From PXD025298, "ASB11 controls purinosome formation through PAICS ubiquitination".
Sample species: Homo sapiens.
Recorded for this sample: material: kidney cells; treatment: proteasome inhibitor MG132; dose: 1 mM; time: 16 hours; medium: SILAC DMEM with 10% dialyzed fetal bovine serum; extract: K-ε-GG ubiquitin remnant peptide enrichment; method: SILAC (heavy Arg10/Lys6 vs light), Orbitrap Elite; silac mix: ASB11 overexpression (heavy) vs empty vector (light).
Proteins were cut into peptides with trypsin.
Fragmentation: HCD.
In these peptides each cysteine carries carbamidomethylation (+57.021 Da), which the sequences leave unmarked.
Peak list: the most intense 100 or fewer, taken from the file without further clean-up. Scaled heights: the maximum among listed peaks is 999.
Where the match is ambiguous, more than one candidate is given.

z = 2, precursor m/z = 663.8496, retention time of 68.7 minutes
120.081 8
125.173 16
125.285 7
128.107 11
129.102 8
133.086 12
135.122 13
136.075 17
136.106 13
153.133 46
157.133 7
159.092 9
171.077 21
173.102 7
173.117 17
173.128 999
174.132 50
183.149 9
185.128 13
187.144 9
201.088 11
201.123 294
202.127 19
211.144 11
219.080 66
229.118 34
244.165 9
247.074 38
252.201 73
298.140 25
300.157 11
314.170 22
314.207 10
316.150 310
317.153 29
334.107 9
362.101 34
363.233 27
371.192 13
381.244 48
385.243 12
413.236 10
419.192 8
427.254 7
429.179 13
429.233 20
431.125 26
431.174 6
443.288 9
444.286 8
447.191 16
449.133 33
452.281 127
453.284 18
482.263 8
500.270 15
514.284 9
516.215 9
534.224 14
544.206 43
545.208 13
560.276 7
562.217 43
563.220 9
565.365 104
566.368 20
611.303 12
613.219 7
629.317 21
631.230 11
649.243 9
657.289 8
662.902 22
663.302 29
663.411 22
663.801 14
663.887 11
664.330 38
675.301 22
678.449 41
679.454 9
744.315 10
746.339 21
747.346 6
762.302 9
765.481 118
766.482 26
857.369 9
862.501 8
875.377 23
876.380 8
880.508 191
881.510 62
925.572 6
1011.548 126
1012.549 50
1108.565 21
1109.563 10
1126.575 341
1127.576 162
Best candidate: SLDMDSIIAEVK[Label:13C(6)] 99%
Modified residues: a heavy SILAC label on K12; Molecular formula: C50[13C]6H97N13O21S; Mass error: +0.2 ppm; Matched intensity: 87%; Backbone bonds with an ion: 10 of 11; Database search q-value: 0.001; From protein: Keratin, type II cytoskeletal 8 (KRT8, P05787); Position in protein: 253-264; Species: Homo sapiens; Observed mass: 1325.685 Da; Residues whose order the peaks leave open: S1-L2
Labelled peaks: y1 (153.133), y2 (252.201), y3 (381.244), y4 (452.281), y5 (565.365), y6 (678.449), y7 (765.481), y8 (880.508), y9 (1011.548), y10 (1126.575), b2 (201.123), b3 (316.150), b4 (447.191), b5 (562.217), b6 (649.243), y1-H2O (135.122), y1-NH3 (136.106), y3-H2O (363.233), y8-H2O (862.501), y10-H2O (1108.565), b3-H2O (298.140), b4-H2O (429.179), b5-H2O (544.206), a2 (173.128), a4 (419.192), a5 (534.224), internal IA-CO (157.133), internal IA (185.128), internal AE (201.088), internal DM-CO (219.080), internal LD (229.118), internal DM (247.074), internal AEV (300.157), internal IAE (314.170), internal SII (314.207), internal MDS (334.107), internal DMD (362.101), internal SIIA (385.243), internal IAEV (413.236), internal IIAE (427.254), internal DSII (429.233), internal DMDS (449.133), a2 13C (174.132), b2 13C (202.127), b3 13C (317.153), y4 13C (453.284), b5-H2O 13C (545.208), b5 13C (563.220), y5 13C (566.368), y6 13C (679.454), y7 13C (766.482), y8 13C (881.510), y9 13C (1012.549), y10-H2O 13C (1109.563), y10 13C (1127.576)